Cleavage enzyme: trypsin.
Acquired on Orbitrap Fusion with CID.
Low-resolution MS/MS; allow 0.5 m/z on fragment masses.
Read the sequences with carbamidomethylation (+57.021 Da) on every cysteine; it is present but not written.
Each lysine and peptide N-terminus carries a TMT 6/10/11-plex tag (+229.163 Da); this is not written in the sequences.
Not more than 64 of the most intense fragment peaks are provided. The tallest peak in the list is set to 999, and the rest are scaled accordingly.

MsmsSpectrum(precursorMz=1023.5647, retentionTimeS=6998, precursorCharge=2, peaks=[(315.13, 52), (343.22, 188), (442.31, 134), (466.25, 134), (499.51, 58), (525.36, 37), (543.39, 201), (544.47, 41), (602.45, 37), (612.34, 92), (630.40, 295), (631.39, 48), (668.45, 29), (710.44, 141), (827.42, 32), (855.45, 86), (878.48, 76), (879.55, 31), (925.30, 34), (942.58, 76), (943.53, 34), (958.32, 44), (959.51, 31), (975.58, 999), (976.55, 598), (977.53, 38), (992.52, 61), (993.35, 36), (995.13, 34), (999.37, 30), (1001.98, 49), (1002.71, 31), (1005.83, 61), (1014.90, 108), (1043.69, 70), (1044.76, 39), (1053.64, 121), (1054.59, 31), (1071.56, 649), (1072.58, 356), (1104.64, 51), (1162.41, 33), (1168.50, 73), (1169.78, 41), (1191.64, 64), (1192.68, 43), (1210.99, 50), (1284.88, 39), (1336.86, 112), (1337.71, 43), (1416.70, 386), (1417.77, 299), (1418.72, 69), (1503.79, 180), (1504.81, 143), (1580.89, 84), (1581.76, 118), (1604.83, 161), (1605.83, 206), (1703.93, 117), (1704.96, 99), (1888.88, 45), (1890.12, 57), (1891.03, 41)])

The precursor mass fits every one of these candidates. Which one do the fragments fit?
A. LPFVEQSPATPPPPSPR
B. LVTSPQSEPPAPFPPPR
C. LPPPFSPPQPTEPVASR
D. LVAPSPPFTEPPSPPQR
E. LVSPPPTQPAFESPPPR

(B)

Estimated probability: 99%
Matched peaks: 975.58 [y9+], 1071.56 [b8+], 976.55 [y9+ iso1], 1416.70 [y13+], 1072.58 [b8+ iso1], 1417.77 [y13+ iso1], 630.40 [b4+], 543.39 [b3+], 343.22 [b1+], 1503.79 [y14+], 1604.83 [y15+], 1504.81 [y14+ iso1], 710.44 [y6+], 442.31 [b2+], 466.25 [y4+], 1053.64 [b8-H2O+], 1703.93 [y16+], 1336.86 [b11+], 1014.90 [p-H2O++], 1704.96 [y16+ iso1], 612.34 [b4-H2O+], 855.45 [b6+], 1580.89 [b13+], 878.48 [y8+], 942.58 [b7+], 1043.69 [a8+], 1191.64 [y11+], 315.13 [a1+], 1104.64 [y10+], 631.39 [b4+ iso1], 1192.68 [y11+ iso1], 1337.71 [b11+ iso1], 544.47 [b3+ iso1], 525.36 [b3-H2O+], 602.45 [a4+], 943.53 [b7+ iso1], 827.42 [a6+], 879.55 [y8+ iso1]